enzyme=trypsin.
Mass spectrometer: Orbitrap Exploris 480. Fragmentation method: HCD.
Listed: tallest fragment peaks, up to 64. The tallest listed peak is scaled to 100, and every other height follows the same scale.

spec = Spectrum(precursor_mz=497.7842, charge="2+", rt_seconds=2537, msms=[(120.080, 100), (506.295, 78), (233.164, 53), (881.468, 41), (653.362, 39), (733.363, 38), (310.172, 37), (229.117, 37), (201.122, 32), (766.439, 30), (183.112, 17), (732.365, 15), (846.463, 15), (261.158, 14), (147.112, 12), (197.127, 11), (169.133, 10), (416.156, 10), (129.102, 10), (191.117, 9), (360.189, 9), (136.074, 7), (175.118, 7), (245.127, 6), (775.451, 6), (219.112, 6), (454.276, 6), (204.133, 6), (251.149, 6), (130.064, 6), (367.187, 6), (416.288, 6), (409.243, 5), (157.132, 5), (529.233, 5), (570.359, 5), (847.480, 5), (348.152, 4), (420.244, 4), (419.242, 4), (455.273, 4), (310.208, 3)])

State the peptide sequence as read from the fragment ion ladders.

Precursor at m/z 497.7842 and 2+, hence neutral mass 993.554 Da.

y ladder as read from the C-terminus, with water plus a proton (19.018) as the base:
y1 147.112: +128.094 = K
y2 310.172: +163.060 = Y
y3 409.243: +99.071 = V
y4 506.295: +97.052 = P
y5 653.362: +147.067 = F
y6 766.439: +113.077 = L/I
y7 881.468: +115.029 = D
From the last y ion to the whole peptide (MH+): 113.09 = L/I

With a calculated mass of 993.554 Da, LDIFPVYK is the matched peptide. The ladders do not distinguish L from I.

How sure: 99%
Annotated peaks: 120.080 -> F immonium | 506.295 -> y4 | 233.164 -> IF-CO internal | 881.468 -> y7 | 653.362 -> y5 | 310.172 -> y2 | 229.117 -> b2 | 201.122 -> a2 | 766.439 -> y6 | 261.158 -> IF internal | 147.112 -> y1 | 197.127 -> PV internal | 169.133 -> PV-CO internal | 129.102 -> y1-H2O | 360.189 -> PVY internal | 136.074 -> Y immonium | 245.127 -> FP internal | 409.243 -> y3